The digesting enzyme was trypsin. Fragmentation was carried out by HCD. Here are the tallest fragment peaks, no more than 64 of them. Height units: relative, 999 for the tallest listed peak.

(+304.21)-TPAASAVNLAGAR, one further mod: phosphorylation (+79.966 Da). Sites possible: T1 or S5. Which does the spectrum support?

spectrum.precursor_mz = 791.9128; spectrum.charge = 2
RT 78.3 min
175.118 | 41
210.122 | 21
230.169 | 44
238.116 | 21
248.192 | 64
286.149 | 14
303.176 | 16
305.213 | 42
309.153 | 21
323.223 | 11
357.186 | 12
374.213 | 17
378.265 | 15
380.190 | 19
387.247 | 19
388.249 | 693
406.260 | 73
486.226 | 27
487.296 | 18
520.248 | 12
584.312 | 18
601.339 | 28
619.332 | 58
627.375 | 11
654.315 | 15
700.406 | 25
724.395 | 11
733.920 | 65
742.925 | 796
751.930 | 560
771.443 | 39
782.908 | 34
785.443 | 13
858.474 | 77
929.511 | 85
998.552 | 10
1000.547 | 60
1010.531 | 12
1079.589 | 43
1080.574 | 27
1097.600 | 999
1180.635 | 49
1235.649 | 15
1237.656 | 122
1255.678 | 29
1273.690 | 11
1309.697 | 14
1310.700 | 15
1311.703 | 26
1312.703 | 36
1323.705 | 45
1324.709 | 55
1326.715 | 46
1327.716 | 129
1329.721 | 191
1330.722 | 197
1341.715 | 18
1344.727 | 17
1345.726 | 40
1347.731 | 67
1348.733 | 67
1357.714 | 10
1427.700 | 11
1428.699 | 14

ion(s): y9 at 858.474, y10 at 929.511 and y12 at 1097.600 | fits: T1 | does not fit: S5. The site is T1, that is, (+304.21)-T(+79.97)PAASAVNLAGAR.

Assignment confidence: confident, 99%
Annotated peaks: 175.118: y1, 286.149: y3-NH3, 303.176: y3, 305.213: intact tag, 357.186: y4-NH3, 374.213: y4, 486.226: b1, 487.296: y5, 584.312: y6-NH3, 601.339: y6, 627.375: b4-H3PO4, 654.315: b3, 700.406: y7, 742.925: prec-H3PO4++, 771.443: y8, 782.908: prec-H2O++, 785.443: b6-H3PO4, 858.474: y9, 929.511: y10, 998.552: b8-H3PO4, 1000.547: y11, 1079.589: y12-H2O, 1080.574: y12-NH3, 1097.600: y12